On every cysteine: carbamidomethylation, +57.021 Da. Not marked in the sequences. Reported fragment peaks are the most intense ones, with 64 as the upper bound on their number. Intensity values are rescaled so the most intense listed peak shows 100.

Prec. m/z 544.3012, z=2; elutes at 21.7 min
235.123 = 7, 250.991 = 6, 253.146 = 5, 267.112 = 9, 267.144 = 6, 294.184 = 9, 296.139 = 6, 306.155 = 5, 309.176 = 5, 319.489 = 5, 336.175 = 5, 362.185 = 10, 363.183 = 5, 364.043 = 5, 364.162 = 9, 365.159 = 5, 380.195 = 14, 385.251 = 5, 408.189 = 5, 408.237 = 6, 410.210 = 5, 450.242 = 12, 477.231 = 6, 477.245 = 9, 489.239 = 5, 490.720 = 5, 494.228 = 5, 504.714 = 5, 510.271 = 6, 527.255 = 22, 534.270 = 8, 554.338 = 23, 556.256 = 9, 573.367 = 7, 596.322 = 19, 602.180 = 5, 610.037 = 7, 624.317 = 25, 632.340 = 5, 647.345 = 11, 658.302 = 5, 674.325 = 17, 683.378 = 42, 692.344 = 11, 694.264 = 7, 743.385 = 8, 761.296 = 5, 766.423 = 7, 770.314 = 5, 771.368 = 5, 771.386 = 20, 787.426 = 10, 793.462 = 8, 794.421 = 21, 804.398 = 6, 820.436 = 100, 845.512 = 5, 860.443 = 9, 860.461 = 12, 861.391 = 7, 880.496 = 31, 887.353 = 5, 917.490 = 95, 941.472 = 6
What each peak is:
294.184: y2
362.185: internal HEL-H2O
364.162: internal PHE
380.195: internal HEL
450.242: y7-H2O++
477.245: internal LPHE
534.270: b5
554.338: y4
624.317: internal PHELF
647.345: b6
683.378: y5
766.423: a7
771.386: internal PHELFF
794.421: b7
820.436: y6
917.490: y7
941.472: b8
Peptide candidates: {"GLPHELFFK": "99%"}
Bond coverage: 7 of 8
Neutral mass: 1086.588 Da

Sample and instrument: For digestion, trypsin was used. Source instrument: timsTOF Pro.